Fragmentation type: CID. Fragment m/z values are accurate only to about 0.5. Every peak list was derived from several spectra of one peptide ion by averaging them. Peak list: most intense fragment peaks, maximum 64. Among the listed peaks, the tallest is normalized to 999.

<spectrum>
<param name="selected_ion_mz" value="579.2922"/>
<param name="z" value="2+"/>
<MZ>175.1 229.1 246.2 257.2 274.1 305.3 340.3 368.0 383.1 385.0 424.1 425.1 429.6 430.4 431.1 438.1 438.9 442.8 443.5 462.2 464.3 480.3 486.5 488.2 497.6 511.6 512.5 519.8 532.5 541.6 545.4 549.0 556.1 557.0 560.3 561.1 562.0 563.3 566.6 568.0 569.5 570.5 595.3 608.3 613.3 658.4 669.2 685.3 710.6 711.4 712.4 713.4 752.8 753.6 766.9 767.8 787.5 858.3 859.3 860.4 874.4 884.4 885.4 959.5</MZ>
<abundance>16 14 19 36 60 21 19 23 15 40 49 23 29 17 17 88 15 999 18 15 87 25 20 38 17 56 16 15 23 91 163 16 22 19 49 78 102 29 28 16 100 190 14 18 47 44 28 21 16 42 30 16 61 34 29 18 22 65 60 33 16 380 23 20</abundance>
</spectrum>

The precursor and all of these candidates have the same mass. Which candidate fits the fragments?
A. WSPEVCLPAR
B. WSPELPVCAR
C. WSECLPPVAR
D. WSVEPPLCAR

Choice B, WSPELPVCAR. Matches among the b and y ions: 8 for A, 11 for B, 6 for C and 7 for D.

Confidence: near certain, 99%
Assignments: y8++ (442.8); y8+ (884.4); precursor-H2O++ (570.5); y5+ (545.4); b2+ (274.1); b5+ (613.3); y6+ (658.4); y8+ isotope (885.4); y7+ (787.5); y1+ (175.1)